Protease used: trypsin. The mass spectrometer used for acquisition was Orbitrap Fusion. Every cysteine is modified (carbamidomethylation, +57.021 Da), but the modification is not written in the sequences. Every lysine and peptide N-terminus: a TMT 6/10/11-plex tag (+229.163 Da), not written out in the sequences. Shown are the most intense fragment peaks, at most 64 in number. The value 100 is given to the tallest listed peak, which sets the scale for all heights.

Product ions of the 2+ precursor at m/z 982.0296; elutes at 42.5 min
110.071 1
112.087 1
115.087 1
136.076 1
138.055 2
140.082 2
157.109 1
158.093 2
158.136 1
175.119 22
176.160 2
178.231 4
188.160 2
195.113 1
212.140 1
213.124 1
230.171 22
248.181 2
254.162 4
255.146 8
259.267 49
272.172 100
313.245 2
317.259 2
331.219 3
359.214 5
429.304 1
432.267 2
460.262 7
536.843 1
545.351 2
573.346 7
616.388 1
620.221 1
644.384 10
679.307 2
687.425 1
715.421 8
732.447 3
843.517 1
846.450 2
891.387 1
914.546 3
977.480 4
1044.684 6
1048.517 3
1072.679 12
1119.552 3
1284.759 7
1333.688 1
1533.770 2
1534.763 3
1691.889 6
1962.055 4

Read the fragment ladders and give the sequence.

The precursor ion at m/z 982.0296 carries charge 2+, so its neutral mass is 1962.045 Da.

y ladder, read from the C-terminal end, beginning with water plus a proton (19.018):
y1 175.119: +156.101 = R
y2 272.172: +97.053 = P
y 679.307: +407.135 = a stretch that the mass alone does not identify
y 891.387: +212.080 = possibly D + P (order not shown)
Remainder from the last y ion to MH+: 1071.66 = a stretch that the mass alone does not identify

b series read N-terminus first; origin at a proton (1.007):
b1 359.214: +358.207 = E with the terminal +229.16
b2 460.262: +101.048 = T
b3 573.346: +113.084 = L/I
b4 644.384: +71.038 = A
b5 715.421: +71.037 = A
b6 1072.679: +357.258 = K(+229.16)
b8 1284.759: +212.080 = possibly D + P (order not shown)
b 1691.889: +407.130 = a stretch that the mass alone does not identify
Between the last b ion and the whole peptide (MH+ - H2O): 253.15 = possibly P + R (order not shown)

These singly charged ions give only part of the sequence: ETLAAK[212.080 Da][407.130 Da]PR. Any L could be I.

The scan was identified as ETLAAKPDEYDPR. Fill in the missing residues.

212.080 = PD (calculated 212.080)
407.130 = EYD (calculated 407.133)
The peptide's calculated mass is 1962.046 Da.

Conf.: high, 99%
Assignments:
| m/z | ion |
|---|---|
| 112.087 | Imm-R-NH3 |
| 136.076 | Imm-Y |
| 157.109 | y1-H2O |
| 158.093 | y1-NH3 |
| 175.119 | y1 |
| 230.171 | whole tag |
| 254.162 | y2-H2O |
| 255.146 | y2-NH3 |
| 272.172 | y2 |
| 331.219 | a1 |
| 359.214 | b1 |
| 429.304 | internal AK |
| 432.267 | a2 |
| 460.262 | b2 |
| 536.843 | b6²⁺ |
| 545.351 | a3 |
| 573.346 | b3 |
| 616.388 | a4 |
| 620.221 | internal PDEYD |
| 644.384 | b4 |
| 679.307 | y5 |
| 687.425 | a5 |
| 715.421 | b5 |
| 846.450 | b11²⁺ |
| 891.387 | y7 |
| 1044.684 | a6 |
| 1072.679 | b6 |
| 1284.759 | b8 |
| 1691.889 | b11 |